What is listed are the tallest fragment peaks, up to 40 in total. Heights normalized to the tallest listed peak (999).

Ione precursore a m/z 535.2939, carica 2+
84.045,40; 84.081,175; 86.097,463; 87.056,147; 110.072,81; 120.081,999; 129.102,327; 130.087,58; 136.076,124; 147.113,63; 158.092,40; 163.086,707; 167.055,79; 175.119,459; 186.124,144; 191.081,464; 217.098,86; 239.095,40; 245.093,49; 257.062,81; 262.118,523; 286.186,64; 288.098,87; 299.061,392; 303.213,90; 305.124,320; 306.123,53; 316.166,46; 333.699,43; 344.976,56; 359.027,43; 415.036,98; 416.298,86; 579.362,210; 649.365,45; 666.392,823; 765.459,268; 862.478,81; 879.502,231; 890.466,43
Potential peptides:
1. [Carbamyl]-FNVSYLKR, 0.99
Calculated monoisotopic mass: 1068.5716 Da
Precursor mass error: +1.5 ppm
Share of listed intensity explained: 72%
Species: Homo sapiens
Neutral mass: 1068.573 Da
Order taken from the database: none
Ions assigned:
84.045,40 (?); 84.081,175 (Imm-K-NH3); 86.097,463 (Imm-L/I); 87.056,147 (Imm-N); 110.072,81 (?); 120.081,999 (Imm-F); 129.102,327 (?); 130.087,58 (?); 136.076,124 (Imm-Y); 147.113,63 (?); 158.092,40 (y1-NH3); 163.086,707 (a1); 167.055,79 (?); 175.119,459 (y1); 186.124,144 (?); 191.081,464 (b1); 217.098,86 (?); 239.095,40 (?); 245.093,49 (?); 257.062,81 (?); 262.118,523 (?); 286.186,64 (y2-NH3); 288.098,87 (b2-NH3); 299.061,392 (?); 303.213,90 (y2); 305.124,320 (b2); 306.123,53 (?); 316.166,46 (?); 333.699,43 (y5^2+); 344.976,56 (?); 359.027,43 (?); 415.036,98 (?); 416.298,86 (y3); 579.362,210 (y4); 649.365,45 (y5-NH3); 666.392,823 (y5); 765.459,268 (y6); 862.478,81 (y7-NH3); 879.502,231 (y7); 890.466,43 (?)

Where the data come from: Sample: Homo sapiens. Experimental condition: material: lung tissue; clinical group: lung squamous cell carcinoma tumor; method: label-free LC-MS/MS, Q Exactive, basic reversed-phase fractionation; fraction: bRPLC fraction 01. Proteins were proteolysed with trypsin. The fragments were produced by HCD.